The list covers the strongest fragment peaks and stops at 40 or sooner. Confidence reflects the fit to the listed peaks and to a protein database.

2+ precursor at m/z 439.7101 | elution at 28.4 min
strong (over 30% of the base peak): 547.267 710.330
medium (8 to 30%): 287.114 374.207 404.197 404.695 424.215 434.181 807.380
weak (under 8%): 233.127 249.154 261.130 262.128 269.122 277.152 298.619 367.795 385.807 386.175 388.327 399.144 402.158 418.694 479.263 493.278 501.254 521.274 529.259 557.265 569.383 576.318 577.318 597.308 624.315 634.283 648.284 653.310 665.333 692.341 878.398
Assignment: APYLFMH
P(correct): 99%
Could also be: -
Error: -11.4 ppm | Explained intensity: 73% | Observed mass: 877.406 Da | Specificity: one end was not made by the enzyme
Interpreted peaks: y2+ 287.11; y3+ 434.18; y4+ 547.27; y5+ 710.33; y6+ 807.38; y6++ 404.20; y4-H2O+ 529.26; internal-YL 277.15; internal-PYL 374.21; internal-PYLF 521.27

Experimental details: Sample from Periconia digitata. Experimental condition: strain: Y3 (CNCM I-4278); material: mycelium. Cleaved with trypsin. MS used: timsTOF Pro.